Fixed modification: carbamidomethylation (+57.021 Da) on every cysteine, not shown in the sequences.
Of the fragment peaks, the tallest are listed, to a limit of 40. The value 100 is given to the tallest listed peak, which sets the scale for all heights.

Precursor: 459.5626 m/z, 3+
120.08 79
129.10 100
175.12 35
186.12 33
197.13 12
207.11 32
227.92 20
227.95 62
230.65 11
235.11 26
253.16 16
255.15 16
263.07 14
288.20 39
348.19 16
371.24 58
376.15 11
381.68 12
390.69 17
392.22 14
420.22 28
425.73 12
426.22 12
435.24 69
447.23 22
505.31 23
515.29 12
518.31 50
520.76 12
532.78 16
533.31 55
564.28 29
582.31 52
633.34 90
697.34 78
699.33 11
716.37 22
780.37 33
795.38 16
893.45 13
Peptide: GKSFLM[Oxidation]DFM[Oxidation]LR, 99%
PTMs: oxidation on M6 and oxidation on M9; Formula: C61H97N15O17S2; Calculated monoisotopic mass: 1375.6628 Da; Error: +2.3 ppm; Matched intensity: 67%; Bonds covered: 8 of 10; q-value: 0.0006; Neutral mass: 1375.666 Da; Residues whose order the peaks leave open: G1-K2, S3-F4
Peak assignments: 120.08: imm. F, 175.12: y1, 186.12: b2, 207.11: internal SF-28, 235.11: internal SF, 255.15: b3-18, 263.07: internal M[Oxidation]D, 288.20: y2, 348.19: internal SFL, 371.24: y3-64, 376.15: internal LM[Oxidation]D, 420.22: b4, 435.24: y3, 515.29: b5-18, 518.31: y4-64, 533.31: b5, 582.31: y4, 633.34: y5-64, 697.34: y5, 780.37: y6-64, 795.38: b7, 893.45: y7-64

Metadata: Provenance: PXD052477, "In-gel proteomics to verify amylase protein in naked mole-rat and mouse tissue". The study covers Mus musculus and Heterocephalus glaber. Sample conditions: extract: in-gel tryptic digest. Proteolytic enzyme: trypsin. Note that the data were acquired on Orbitrap Exploris 480 with HCD fragmentation.